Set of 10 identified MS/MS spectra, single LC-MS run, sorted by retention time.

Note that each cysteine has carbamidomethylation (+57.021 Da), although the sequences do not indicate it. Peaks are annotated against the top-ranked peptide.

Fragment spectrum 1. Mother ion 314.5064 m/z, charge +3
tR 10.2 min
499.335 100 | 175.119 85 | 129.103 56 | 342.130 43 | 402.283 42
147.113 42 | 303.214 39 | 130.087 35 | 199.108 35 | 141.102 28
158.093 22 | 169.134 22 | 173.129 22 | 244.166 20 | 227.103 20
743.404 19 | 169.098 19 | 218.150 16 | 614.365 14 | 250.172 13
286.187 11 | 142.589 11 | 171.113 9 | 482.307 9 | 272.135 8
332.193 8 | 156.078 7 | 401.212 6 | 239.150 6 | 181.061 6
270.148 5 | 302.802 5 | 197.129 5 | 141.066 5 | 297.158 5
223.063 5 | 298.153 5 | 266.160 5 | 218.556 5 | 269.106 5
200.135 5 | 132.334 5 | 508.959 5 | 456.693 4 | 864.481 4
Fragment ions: 175.119 [y1], 303.214 [y2], 402.283 [y3], 499.335 [y4], 250.172 [y4++], 614.365 [y5], 743.404 [y6], 199.108 [b2], 158.093 [y1-NH3], 286.187 [y2-NH3], 482.307 [y4-NH3], 171.113 [a2], 169.134 [internal PV-CO], 197.129 [internal PV], 227.103 [internal PE], 342.130 [internal PED]
Candidate: TPEDPVKR
How sure: 0.99
Other contenders: -
Formula: C40H68N12O14
Intensity explained: 58%
Protein match: ECA polysaccharide chain length modulation protein (wzzE, B4F1V8)
Location: 313-320
Species: Proteus mirabilis

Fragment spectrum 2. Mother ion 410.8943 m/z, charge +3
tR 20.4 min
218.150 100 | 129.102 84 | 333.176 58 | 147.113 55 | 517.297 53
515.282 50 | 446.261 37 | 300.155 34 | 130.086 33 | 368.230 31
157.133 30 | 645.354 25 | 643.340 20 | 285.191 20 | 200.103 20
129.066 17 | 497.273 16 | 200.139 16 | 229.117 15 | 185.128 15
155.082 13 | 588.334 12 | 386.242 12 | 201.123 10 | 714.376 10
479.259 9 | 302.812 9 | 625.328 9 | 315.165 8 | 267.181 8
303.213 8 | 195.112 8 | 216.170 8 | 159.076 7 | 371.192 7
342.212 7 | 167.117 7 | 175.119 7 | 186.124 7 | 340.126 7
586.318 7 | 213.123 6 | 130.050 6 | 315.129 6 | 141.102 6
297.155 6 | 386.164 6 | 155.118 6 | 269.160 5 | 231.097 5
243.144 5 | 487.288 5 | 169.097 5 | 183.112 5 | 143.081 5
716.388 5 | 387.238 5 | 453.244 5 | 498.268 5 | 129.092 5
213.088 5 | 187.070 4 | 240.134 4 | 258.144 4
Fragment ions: 147.113 [y1], 218.150 [y2], 333.176 [y3], 446.261 [y4], 517.297 [y5], 588.334 [y6], 645.354 [y7], 716.388 [y8], 186.124 [b2], 285.191 [b3], 386.242 [b4], 515.282 [b5], 258.144 [b5++], 586.318 [b6], 643.340 [b7], 714.376 [b8], 129.102 [y1-H2O], 130.086 [y1-NH3], 200.139 [y2-H2O], 201.123 [y2-NH3], 315.165 [y3-H2O], 169.097 [b2-NH3], 267.181 [b3-H2O], 368.230 [b4-H2O], 497.273 [b5-H2O], 625.328 [b7-H2O], 487.288 [a5], 129.066 [internal AG], 143.081 [internal AA], 157.133 [internal AI-CO], 159.076 [internal DA-CO], 185.128 [internal AI], 187.070 [internal DA], 200.103 [internal AGA], 213.088 [internal TE-H2O], 229.117 [internal ID], 231.097 [internal TE], 300.155 [internal AID], 371.192 [internal AAID]
Candidate: KGVTEAGAAIDAK
How sure: 0.99
Other contenders: -
Formula: C52H91N15O19
Intensity explained: 84%
Protein match: Flagellin (fliC1, B4EYK5)
Location: 184-196
Species: Proteus mirabilis

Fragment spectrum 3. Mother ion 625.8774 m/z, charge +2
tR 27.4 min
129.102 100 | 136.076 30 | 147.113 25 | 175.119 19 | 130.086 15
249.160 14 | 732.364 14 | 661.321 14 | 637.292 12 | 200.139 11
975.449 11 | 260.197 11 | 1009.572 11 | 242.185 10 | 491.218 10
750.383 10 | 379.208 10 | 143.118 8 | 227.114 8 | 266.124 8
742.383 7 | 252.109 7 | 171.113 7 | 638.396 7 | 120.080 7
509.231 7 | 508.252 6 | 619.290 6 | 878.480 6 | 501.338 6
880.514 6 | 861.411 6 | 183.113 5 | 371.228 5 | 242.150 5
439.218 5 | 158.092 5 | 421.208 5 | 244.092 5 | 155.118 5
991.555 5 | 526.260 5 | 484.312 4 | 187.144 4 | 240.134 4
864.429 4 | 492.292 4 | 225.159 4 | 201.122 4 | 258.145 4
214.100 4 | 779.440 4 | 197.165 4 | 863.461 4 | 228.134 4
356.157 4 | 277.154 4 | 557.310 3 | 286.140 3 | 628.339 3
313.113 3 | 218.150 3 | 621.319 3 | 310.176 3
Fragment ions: 147.113 [y1], 260.197 [y2], 501.338 [y4], 638.396 [y5], 880.514 [y7], 1009.572 [y8], 242.185 [b2], 371.228 [b3], 878.480 [b7], 991.555 [b8], 129.102 [y1-H2O], 130.086 [y1-NH3], 484.312 [y4-NH3], 225.159 [b2-NH3], 379.208 [internal IHQ], 492.292 [internal IHQI], 508.252 [internal EIHQ], 509.231 [internal EEIH]
Candidate: LKEEIHQILK
How sure: 0.99
Other contenders: -
Formula: C57H99N15O16
Intensity explained: 43%
Protein match: DUF465 domain-containing protein (PMI0991, B4EVL5)
Location: 58-67
Species: Proteus mirabilis
Likely co-fragmented peptide: LYNEAGISNDR, charge 2, m/z 626.30; its peaks: 175.119 [y1], 277.154 [b2], 491.218 [y4], 661.321 [y6], 732.364 [y7], 975.449 [y9]

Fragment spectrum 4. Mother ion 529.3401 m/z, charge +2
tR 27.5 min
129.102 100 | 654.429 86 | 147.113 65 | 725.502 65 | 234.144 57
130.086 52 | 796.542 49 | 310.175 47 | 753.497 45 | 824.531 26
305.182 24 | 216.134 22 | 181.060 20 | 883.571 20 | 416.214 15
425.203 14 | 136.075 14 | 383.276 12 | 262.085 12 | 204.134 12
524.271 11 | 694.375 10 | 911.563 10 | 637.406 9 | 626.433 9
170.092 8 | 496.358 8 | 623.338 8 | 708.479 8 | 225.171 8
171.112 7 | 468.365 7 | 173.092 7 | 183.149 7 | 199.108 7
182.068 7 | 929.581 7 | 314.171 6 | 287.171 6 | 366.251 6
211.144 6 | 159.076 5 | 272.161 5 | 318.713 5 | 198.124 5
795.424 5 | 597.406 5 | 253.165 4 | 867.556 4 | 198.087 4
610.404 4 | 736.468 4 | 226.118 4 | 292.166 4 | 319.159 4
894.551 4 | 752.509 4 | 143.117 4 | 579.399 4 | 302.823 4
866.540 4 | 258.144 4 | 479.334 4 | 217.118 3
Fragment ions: 147.113 [y1], 234.144 [y2], 305.182 [y3], 383.276 [b3], 496.358 [b4], 597.406 [b5], 654.429 [b6], 753.497 [b7], 824.531 [b8], 911.563 [b9], 129.102 [y1-H2O], 130.086 [y1-NH3], 216.134 [y2-H2O], 217.118 [y2-NH3], 287.171 [y3-H2O], 253.165 [b2-NH3], 366.251 [b3-NH3], 479.334 [b4-NH3], 579.399 [b5-H2O], 637.406 [b6-NH3], 318.713 [b6-H2O++], 736.468 [b7-NH3], 468.365 [a4], 626.433 [a6], 725.502 [a7], 796.542 [a8], 883.571 [a9], 143.117 [internal VA-CO], 159.076 [internal TG], 171.112 [internal VA], 258.144 [internal TGV], 272.161 [internal ITG]
Candidate: RILITGVASK
How sure: 0.99
Other contenders: -
Formula: C47H88N14O13
Intensity explained: 72%
Protein match: Enoyl-[acyl-carrier-protein] reductase [NADH] (fabI, B4EWL3)
Location: 8-17
Species: Proteus mirabilis
Likely co-fragmented peptide: NM[Oxidation]TAVVDYK, charge 2, m/z 528.76; its peaks: 262.085 [b2], 310.175 [y2], 425.203 [y3], 524.271 [y4], 623.338 [y5], 694.375 [y6], 795.424 [y7]

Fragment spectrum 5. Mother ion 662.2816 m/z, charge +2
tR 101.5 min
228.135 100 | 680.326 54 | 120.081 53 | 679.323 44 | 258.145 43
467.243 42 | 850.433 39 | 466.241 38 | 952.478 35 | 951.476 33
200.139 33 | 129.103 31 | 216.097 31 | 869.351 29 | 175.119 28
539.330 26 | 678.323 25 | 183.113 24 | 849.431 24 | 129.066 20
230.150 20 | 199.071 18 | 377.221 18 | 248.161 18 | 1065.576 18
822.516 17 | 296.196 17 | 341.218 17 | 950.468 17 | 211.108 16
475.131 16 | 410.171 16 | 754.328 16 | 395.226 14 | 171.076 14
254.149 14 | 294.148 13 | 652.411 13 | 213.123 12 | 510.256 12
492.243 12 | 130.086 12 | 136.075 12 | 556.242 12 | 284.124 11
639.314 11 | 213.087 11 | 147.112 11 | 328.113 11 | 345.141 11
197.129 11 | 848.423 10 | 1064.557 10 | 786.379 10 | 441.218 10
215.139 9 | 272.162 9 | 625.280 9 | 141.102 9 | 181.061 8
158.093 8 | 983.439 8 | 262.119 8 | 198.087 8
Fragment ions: 147.112 [y1], 294.148 [y2], 441.218 [y3], 556.242 [y4], 216.097 [b2], 345.141 [b3], 129.103 [y1-H2O], 130.086 [y1-NH3], 230.150 [y2-CH4SO], 377.221 [y3-CH4SO], 492.243 [y4-CH4SO], 639.314 [y5-CH4SO], 786.379 [y6-CH4SO], 198.087 [b2-H2O], 199.071 [b2-NH3], 328.113 [b3-NH3], 120.081 [imm F]
Candidate: TNEEFFDFM[Oxidation]K
How sure: 0.90
Other contenders: -
Formula: C60H82N12O20S
Intensity explained: 22%
Protein match: Transcription termination factor Rho (rho, B4F1V5)
Location: 408-417
Species: Proteus mirabilis
Likely co-fragmented peptide: INLLDEDDFTK, charge 2, m/z 661.83; its peaks: 228.135 [b2], 248.161 [y2], 341.218 [b3], 395.226 [y3], 510.256 [y4], 625.280 [y5], 754.328 [y6], 869.351 [y7]

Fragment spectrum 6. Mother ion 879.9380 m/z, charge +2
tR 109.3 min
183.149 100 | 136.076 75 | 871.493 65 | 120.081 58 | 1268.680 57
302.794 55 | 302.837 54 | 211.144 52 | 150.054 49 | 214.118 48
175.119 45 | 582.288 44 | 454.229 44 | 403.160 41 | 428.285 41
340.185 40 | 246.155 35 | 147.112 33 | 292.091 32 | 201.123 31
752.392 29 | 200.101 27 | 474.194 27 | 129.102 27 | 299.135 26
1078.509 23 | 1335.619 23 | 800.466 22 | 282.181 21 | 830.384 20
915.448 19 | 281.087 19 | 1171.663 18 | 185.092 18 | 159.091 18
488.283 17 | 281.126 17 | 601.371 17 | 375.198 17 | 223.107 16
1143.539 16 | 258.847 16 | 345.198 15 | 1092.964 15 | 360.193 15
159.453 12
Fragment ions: 147.112 [y1], 454.229 [y4], 582.288 [y5], 752.392 [y7], 915.448 [y8], 1078.509 [y9], 1335.619 [y11], 214.118 [b2], 129.102 [y1-H2O], 340.185 [internal PLE], 136.076 [imm Y]
Candidate: VNPLEQYYGIQSGYK
How sure: 0.99
Other contenders: -
Formula: C81H119N19O25
Intensity explained: 27%
Protein match: Translocation and assembly module subunit TamA (PMI3390, B4F291)
Location: 324-338
Species: Proteus mirabilis

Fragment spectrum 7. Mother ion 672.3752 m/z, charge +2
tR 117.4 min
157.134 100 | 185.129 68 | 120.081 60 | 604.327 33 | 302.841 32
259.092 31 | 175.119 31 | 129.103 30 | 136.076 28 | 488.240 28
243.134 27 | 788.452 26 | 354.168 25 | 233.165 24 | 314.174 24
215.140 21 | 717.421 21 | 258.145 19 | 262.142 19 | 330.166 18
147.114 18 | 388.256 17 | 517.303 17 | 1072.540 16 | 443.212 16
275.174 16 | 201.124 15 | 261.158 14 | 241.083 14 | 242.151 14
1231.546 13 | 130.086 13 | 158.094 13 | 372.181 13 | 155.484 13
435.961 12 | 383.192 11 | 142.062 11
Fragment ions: 147.114 [y1], 275.174 [y2], 388.256 [y3], 517.303 [y4], 604.327 [y5], 717.421 [y6], 788.452 [y7], 185.129 [b2], 314.174 [b3], 443.212 [b4], 129.103 [y1-H2O], 130.086 [y1-NH3], 258.145 [y2-NH3], 157.134 [a2], 201.124 [internal LS], 215.140 [internal LE-CO], 241.083 [internal EE-H2O], 242.151 [internal LQ], 243.134 [internal LE], 259.092 [internal EE], 330.166 [internal LSE], 354.168 [internal LEE-H2O], 372.181 [internal LEE]
Candidate: ALEELALSELQK
How sure: 0.99
Other contenders: -
Formula: C59H102N14O21
Intensity explained: 65%
Protein match: Argininosuccinate lyase (argH, B4F1G9)
Location: 401-412
Species: Proteus mirabilis

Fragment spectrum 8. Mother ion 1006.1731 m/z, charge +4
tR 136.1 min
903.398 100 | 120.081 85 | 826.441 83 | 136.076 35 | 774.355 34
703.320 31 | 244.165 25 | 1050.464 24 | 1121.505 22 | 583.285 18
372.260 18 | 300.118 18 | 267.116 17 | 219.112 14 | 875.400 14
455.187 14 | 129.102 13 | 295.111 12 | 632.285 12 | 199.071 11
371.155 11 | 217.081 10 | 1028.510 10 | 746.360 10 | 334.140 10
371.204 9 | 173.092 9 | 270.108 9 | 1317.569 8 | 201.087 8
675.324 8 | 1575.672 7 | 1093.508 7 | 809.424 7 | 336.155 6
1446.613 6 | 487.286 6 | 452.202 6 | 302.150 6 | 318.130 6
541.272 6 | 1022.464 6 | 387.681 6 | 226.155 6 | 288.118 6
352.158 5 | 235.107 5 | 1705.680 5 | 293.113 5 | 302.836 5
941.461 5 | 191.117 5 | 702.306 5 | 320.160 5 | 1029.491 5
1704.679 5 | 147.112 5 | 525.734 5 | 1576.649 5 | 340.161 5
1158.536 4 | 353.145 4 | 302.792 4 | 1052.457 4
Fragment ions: 147.112 [y1], 244.165 [y2], 372.260 [y3], 487.286 [y4], 826.441 [y7], 941.461 [y8], 1028.510 [y9], 1317.569 [y11], 1446.613 [y12], 1575.672 [y13], 371.204 [b3], 632.285 [b5], 703.320 [b6], 352.158 [b6++], 774.355 [b7], 387.681 [b7++], 903.398 [b8], 452.202 [b8++], 1050.464 [b9], 525.734 [b9++], 1121.505 [b10], 129.102 [y1-H2O], 226.155 [y2-H2O], 120.081 [b2-NH3++], 675.324 [a6], 746.360 [a7], 875.400 [a8], 1022.464 [a9], 1093.508 [a10], 173.092 [internal AT], 191.117 [internal FA-CO], 199.071 [internal DT-H2O], 201.087 [internal AE], 217.081 [internal DT], 219.112 [internal FA], 235.107 [internal AY], 267.116 [internal YM-CO], 270.108 [internal ATD-H2O], 288.118 [internal ATD], 293.113 [internal YE], 295.111 [internal YM], 300.118 [internal SDP], 302.150 [internal FAT-H2O], 318.130 [internal TDT], 320.160 [internal FAT], 336.155 [internal TAY], 340.161 [internal PNQ], 455.187 [internal DPNQ], 583.285 [internal PNQDK], 136.076 [imm Y]
Candidate: RVDTCAAEFATDTAYMYSTYEEECESDPNQDKPK
How sure: 0.99
Other contenders: -
Formula: C168H249N43O66S3
Intensity explained: 91%
Protein match: Carbamoyl phosphate synthase large chain (carB, B4F2U1)
Location: 528-561
Species: Proteus mirabilis

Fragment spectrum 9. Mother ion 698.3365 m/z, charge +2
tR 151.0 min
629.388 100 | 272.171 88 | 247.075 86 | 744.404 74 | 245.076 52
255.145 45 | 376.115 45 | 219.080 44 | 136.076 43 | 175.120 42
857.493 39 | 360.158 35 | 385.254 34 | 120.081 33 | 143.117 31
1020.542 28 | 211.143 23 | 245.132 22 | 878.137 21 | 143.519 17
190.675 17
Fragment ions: 175.120 [y1], 272.171 [y2], 385.254 [y3], 629.388 [y5], 744.404 [y6], 857.493 [y7], 1020.542 [y8], 247.075 [b2], 376.115 [b3], 255.145 [y2-NH3], 219.080 [a2], 211.143 [internal IP], 245.076 [internal DE], 245.132 [internal ML], 360.158 [internal IDM], 136.076 [imm Y]
Candidate: MDEYIDMLIPR
How sure: 0.99
Other contenders: -
Formula: C61H98N14O19S2
Intensity explained: 87%
Protein match: Gamma-glutamyl phosphate reductase (proA, B4EUV1)
Location: 190-200
Species: Proteus mirabilis

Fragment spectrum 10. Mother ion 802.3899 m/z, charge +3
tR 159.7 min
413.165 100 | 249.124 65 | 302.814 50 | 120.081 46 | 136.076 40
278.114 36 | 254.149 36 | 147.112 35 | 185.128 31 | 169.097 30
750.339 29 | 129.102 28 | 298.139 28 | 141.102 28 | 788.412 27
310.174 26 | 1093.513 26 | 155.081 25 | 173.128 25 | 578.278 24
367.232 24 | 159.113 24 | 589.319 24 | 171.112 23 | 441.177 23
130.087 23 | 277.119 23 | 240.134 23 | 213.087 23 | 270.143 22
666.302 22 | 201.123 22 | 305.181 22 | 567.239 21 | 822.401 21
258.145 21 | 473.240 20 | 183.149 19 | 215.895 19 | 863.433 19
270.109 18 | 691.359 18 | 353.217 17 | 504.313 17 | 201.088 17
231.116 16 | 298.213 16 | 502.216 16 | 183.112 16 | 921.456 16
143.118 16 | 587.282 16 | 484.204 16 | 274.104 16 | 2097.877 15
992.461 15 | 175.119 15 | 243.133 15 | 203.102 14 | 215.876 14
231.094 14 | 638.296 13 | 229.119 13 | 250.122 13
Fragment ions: 147.112 [y1], 310.174 [y2], 473.240 [y3], 587.282 [y4], 750.339 [y5], 863.433 [y6], 992.461 [y7], 1093.513 [y8], 277.119 [b2], 129.102 [y1-H2O], 130.087 [y1-NH3], 249.124 [a2], 240.134 [internal APA], 254.149 [internal PGV], 270.109 [internal DPG], 298.139 [internal PAE], 367.232 [internal PGVI], 413.165 [internal PAED], 441.177 [internal YNY], 567.239 [internal PAEDPG], 120.081 [imm F], 136.076 [imm Y]
Candidate: EFAPAEDPGVISVTEIYNYYK
How sure: 0.90
Other contenders: -
Formula: C112H161N23O36
Intensity explained: 44%
Protein match: Transaldolase (tal, B4F2V2)
Location: 194-214
Species: Proteus mirabilis

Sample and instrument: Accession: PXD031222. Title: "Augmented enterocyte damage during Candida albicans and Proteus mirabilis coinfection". The study covers Candida albicans and Proteus mirabilis HI4320. The study asks why coinfection of enterocytes with Candida albicans and Proteus mirabilis causes more host cell damage than either microbe alone. For proteomics, P. mirabilis was grown in plain cell culture medium (KBM) or in Candida-conditioned KBM (CCM) for 5 h. Bacterial pellets (proteome) and supernatants (secretome) were analysed to compare hemolysin HpmA abundance. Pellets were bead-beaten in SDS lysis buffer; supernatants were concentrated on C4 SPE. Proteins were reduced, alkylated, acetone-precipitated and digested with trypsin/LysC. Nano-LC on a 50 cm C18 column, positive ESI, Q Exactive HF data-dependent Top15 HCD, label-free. Sample details: strain: HI4320; medium: KBM cell culture medium; treatment: none (unconditioned medium); time: 5 h. For digestion, trypsin was used. The experiment used Q Exactive HF as its mass spectrometer.